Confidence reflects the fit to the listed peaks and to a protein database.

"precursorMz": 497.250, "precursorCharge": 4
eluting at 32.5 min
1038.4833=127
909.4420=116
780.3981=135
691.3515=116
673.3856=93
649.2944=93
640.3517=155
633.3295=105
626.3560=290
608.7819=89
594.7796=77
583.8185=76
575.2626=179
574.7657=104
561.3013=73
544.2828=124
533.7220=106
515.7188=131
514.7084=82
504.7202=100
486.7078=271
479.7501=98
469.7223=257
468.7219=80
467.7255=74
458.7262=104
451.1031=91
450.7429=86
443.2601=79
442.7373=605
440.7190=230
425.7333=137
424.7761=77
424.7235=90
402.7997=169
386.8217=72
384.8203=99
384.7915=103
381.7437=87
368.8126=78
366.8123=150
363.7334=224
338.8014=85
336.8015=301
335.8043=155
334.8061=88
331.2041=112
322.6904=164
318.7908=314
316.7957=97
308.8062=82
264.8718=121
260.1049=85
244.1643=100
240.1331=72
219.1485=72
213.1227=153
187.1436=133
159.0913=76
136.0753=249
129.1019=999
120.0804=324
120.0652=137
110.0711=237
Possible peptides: {"KGEKFVMQEEFSRDGKA": "90%"}
PTMs: none
Chemical formula: C86H136N24O28S
Share of listed intensity explained: 13%
Bond coverage: 6 of 16
Source protein: Protein disulfide-isomerase A3 (PDIA3, P30101)
Organism: Homo sapiens
Order taken from the database: K1-K4, F5-V6, M7-Q8, S12-A17
Fragment ions:
1038.4833=127 <y9>
909.4420=116 <y8>
780.3981=135 <y7>
691.3515=116 <?>
673.3856=93 <?>
649.2944=93 <y11^2>
640.3517=155 <?>
633.3295=105 <y6>
626.3560=290 <?>
608.7819=89 <?>
594.7796=77 <?>
583.8185=76 <?>
575.2626=179 <y10-NH3^2>
574.7657=104 <y10-H2O^2>
561.3013=73 <?>
544.2828=124 <?>
533.7220=106 <?>
515.7188=131 <?>
514.7084=82 <?>
504.7202=100 <?>
486.7078=271 <?>
479.7501=98 <?>
469.7223=257 <?>
468.7219=80 <?>
467.7255=74 <?>
458.7262=104 <?>
451.1031=91 <?>
450.7429=86 <?>
443.2601=79 <b4>
442.7373=605 <?>
440.7190=230 <?>
425.7333=137 <?>
424.7761=77 <?>
424.7235=90 <?>
402.7997=169 <?>
386.8217=72 <?>
384.8203=99 <?>
384.7915=103 <?>
381.7437=87 <?>
368.8126=78 <?>
366.8123=150 <?>
363.7334=224 <?>
338.8014=85 <?>
336.8015=301 <?>
335.8043=155 <?>
334.8061=88 <?>
331.2041=112 <?>
322.6904=164 <?>
318.7908=314 <?>
316.7957=97 <?>
308.8062=82 <?>
264.8718=121 <?>
260.1049=85 <?>
244.1643=100 <?>
240.1331=72 <?>
219.1485=72 <?>
213.1227=153 <?>
187.1436=133 <?>
159.0913=76 <?>
136.0753=249 <?>
129.1019=999 <?>
120.0804=324 <F immonium>
120.0652=137 <?>
110.0711=237 <?>

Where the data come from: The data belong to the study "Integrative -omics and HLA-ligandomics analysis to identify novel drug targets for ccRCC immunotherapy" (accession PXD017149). The sample derives from Homo sapiens. Sample conditions: material: tumor tissue; clinical group: clear cell renal cell carcinoma; extract: HLA class II peptides (Tü39 and L243 immunoprecipitation). Protease digestion: not performed. Data were collected with HCD fragmentation on LTQ Orbitrap.